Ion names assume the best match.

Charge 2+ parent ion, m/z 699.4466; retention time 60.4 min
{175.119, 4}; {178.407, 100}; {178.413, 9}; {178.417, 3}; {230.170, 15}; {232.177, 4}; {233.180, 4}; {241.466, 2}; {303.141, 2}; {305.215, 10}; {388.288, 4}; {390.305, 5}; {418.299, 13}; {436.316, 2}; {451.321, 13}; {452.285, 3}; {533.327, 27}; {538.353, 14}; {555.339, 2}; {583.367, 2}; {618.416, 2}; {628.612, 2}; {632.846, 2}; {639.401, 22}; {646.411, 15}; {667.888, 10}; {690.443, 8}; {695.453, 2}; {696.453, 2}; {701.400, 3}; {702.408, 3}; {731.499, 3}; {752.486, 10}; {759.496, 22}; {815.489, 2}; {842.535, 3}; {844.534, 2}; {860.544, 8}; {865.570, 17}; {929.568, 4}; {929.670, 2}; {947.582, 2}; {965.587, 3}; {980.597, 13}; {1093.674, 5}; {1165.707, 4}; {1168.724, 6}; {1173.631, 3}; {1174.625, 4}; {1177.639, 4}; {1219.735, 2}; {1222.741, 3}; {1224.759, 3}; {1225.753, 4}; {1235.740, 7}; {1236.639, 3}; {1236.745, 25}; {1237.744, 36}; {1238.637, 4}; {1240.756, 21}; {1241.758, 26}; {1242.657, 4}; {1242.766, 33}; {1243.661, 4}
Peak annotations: y1 +K(+304.21) 451.321 | y2 +S 538.353 | y3 +T 639.401 | y4 +L 752.486 | y5 +L 865.570 | y6 +D 980.597 | b1 +(+304.21)-L 418.299 | b2 +D 533.327 | b3 +L 646.411 | b4 +L 759.496 | b5 +T 860.544 | b6 +S 947.582 | b5-H2O 842.535 | b6-H2O 929.568 | a1 390.305 | a3 618.416 | a4 731.499 | precursor-H2O(2+) 690.443 | tag ion 305.215
First choice: (+304.21)-LDLLTSK(+304.21) [99%]
PTMs: a TMTpro tag on the N-terminus and a TMTpro tag on K7
Formula: C51[13C]14H114N10[15N]4O18
Precursor error: -0.0 ppm
Cleavages seen: 6 of 6
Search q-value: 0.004
Protein match: Aftiphilin (AFTPH, Q6ULP2)
Protein positions: 358-364
Protein's organism: Homo sapiens
Neutral mass: 1396.879 Da

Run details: This sample is of Homo sapiens origin. The sample: strain: HCT116; material: cell lysate; extract: soluble fraction after 48-58 °C heat gradient; multiplexed treatments: water control, O-acetyl-ADP-ribose, ADP-ribose, nicotinamide, NAD, AMP (1 mM each). Proteins were proteolysed with trypsin. The measurements used Orbitrap Fusion Lumos as the mass spectrometer and HCD for fragmentation.